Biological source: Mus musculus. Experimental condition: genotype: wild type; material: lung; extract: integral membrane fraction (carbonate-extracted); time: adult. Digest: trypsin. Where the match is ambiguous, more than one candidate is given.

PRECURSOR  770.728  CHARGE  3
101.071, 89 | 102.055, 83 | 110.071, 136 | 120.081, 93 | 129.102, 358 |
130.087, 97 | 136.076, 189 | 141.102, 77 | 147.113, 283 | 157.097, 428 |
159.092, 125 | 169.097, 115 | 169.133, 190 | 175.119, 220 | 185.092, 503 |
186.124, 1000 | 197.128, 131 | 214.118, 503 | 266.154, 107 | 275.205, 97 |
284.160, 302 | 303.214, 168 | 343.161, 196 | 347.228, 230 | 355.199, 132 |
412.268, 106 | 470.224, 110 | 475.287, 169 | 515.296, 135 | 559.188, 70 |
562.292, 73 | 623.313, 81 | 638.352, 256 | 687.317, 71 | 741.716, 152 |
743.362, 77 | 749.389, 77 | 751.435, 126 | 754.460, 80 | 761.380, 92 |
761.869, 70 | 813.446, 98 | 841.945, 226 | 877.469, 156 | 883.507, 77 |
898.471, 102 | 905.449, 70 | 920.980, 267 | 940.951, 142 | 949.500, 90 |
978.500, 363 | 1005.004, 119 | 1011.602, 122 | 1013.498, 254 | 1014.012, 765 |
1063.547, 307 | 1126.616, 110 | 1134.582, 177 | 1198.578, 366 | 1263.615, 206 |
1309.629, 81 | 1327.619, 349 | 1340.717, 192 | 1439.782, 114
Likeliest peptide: SPVADSAGWVDVDKETLQHKK [almost certain]
Formula: C101H160N28O34 | Calculated mass: 2309.1652 Da | Share of listed intensity explained: 53% | Backbone bonds with an ion: 17 of 20 | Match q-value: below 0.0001 | Source protein: Sulfide:quinone oxidoreductase, mitochondrial (Sqor, Q9R112) | Protein positions: 307-327 | Taxon: Mus musculus | Measured neutral mass: 2309.162 Da
Explained peaks:
101.071: imm Q
102.055: imm E
110.071: imm H
129.102: y1-H2O
130.087: y1-NH3
147.113: y1
157.097: a2
159.092: imm W
169.133: internal PV-CO
185.092: b2
197.128: internal PV
266.154: b3-H2O
275.205: y2
284.160: b3
355.199: b4
412.268: y3
470.224: b5
741.716: y20(3+)
754.460: y6
813.446: y13(2+)
841.945: y14(2+)
877.469: y15(2+)
883.507: y7
920.980: y16(2+)
940.951: b18-H2O(2+)
978.500: y17(2+)
1005.004: y18-H2O(2+)
1011.602: y8
1014.012: y18(2+)
1063.547: y19(2+)
1126.616: y9
1340.717: y11
1439.782: y12
Looks chimeric with: NVEGQDM(ox)LYQSLK, charge 2, m/z 770.87; its peaks: b2 214.118, b3 343.161, y3 347.228, y4 475.287, y5 638.352, y6 751.435, y7 898.471, y8 1013.498, y10 1198.578, y11 1327.619